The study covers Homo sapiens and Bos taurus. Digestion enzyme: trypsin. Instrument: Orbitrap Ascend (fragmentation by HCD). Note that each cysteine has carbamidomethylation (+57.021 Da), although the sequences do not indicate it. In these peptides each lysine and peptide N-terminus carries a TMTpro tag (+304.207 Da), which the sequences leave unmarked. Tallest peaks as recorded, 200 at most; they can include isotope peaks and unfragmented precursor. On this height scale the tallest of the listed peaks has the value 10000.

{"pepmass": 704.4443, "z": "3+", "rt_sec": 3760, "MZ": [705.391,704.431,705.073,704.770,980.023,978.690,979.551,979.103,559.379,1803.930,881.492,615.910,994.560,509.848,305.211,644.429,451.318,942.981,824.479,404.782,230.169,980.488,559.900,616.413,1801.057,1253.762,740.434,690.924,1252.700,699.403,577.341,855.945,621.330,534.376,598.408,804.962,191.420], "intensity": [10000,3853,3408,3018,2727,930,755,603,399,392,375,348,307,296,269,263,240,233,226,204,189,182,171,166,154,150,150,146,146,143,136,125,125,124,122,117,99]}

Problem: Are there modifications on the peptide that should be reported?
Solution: No, none to report.

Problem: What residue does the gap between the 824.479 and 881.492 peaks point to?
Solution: The difference is 57.013, which corresponds to glycine (G), residue mass 57.021.

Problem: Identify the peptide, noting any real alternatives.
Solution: AKPLVLGPEFK (0.99)

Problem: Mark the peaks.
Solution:
305.211: whole tag
404.782: b2++
451.318: y1
509.848: b4++
559.379: b5++
615.910: b6++
616.413: b6++ isotope
644.429: b7++
824.479: y4
881.492: y5

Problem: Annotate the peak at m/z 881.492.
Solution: m/z 881.492, ion y5, the last 5 residues (GPEFK), charge 1+.